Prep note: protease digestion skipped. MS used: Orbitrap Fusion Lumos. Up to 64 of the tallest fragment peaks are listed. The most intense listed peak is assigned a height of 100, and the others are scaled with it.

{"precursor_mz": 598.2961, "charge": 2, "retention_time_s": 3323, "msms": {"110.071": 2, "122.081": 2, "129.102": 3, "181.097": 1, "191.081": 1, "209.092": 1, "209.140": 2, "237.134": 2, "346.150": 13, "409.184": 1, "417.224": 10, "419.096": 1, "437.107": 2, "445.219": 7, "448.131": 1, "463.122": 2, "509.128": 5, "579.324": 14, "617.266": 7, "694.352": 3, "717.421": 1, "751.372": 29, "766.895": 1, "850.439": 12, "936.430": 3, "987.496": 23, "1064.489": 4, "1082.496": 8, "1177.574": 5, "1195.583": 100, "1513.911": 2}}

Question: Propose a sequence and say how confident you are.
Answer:
  (pyro)-QPHVGDYRQL (near certain, 99%)

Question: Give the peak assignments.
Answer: 1195.583 (precursor); 751.372 (y6); 987.496 (y8); 579.324 (y4); 346.150 (b3); 850.439 (y7); 417.224 (a4); 445.219 (b4); 617.266 (b6); 1064.489 (b9); 936.430 (b8); 694.352 (y5); 110.071 (H immonium); 209.140 (int(HV-CO)); 237.134 (int(HV)); 191.081 (b2-H2O); 209.092 (b2); 181.097 (a2); 409.184 (int(HVGD))

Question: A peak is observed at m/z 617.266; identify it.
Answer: m/z 617.266 = b6; the first 6 residues (QPHVGD), charge 1+.

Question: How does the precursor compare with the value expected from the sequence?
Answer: m/z (calc) = 598.2964; error = -0.4 ppm.